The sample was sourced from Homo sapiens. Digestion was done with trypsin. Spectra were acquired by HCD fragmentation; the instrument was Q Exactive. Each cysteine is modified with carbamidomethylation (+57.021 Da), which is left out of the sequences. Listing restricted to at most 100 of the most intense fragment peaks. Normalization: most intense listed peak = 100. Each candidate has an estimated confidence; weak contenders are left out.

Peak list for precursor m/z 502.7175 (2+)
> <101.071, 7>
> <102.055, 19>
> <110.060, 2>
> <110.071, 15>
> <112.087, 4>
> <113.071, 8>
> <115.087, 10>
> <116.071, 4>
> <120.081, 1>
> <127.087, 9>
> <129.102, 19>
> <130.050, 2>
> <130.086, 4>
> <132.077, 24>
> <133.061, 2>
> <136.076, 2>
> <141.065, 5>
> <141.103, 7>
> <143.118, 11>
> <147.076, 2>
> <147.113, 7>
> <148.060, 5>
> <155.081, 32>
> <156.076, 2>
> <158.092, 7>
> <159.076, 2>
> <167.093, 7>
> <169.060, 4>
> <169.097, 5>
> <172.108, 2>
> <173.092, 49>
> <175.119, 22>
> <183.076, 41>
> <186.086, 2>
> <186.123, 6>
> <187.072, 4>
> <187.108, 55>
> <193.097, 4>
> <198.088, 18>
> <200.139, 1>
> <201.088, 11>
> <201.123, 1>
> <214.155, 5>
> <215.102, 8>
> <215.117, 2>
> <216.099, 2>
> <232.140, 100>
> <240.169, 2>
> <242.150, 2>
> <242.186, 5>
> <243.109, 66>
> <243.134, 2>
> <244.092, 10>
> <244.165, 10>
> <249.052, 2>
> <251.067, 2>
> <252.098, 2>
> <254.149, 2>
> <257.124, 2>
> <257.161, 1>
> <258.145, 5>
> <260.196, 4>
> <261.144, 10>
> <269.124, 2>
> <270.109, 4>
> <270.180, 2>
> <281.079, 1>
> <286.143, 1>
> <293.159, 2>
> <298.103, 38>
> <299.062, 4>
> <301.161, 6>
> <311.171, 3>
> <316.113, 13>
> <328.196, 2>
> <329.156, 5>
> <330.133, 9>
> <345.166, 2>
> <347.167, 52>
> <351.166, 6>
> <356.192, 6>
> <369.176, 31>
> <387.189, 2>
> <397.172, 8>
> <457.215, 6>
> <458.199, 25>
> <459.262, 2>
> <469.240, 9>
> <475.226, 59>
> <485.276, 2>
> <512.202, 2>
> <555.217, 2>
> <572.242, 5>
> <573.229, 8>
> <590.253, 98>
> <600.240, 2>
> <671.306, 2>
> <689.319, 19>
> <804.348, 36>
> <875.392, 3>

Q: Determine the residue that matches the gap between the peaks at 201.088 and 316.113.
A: For a gap of 115.025, the match is aspartate (D), with residue mass 115.027.

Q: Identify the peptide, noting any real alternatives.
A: EADVDQDGR
ID confidence: secure, 99%
Other possibilities: n/a

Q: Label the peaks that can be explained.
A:
101.071: immonium Q
102.055: a1
112.087: immonium R-NH3
158.092: y1-NH3
159.076: internal AD-CO
173.092: a2
175.119: y1
183.076: b2-H2O
187.072: internal AD
187.108: internal DV-CO
201.088: b2
215.102: internal DV
216.099: internal DQ-CO
232.140: y2
244.092: internal DQ
298.103: b3-H2O
316.113: b3
329.156: y3-H2O
345.166: y6^2
347.167: y3
397.172: b4-H2O
457.215: y4-H2O
458.199: y4-NH3
475.226: y4
512.202: b5-H2O
572.242: y5-H2O
573.229: y5-NH3
590.253: y5
671.306: y6-H2O
689.319: y6
804.348: y7
875.392: y8

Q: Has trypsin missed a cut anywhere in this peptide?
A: Count: 0.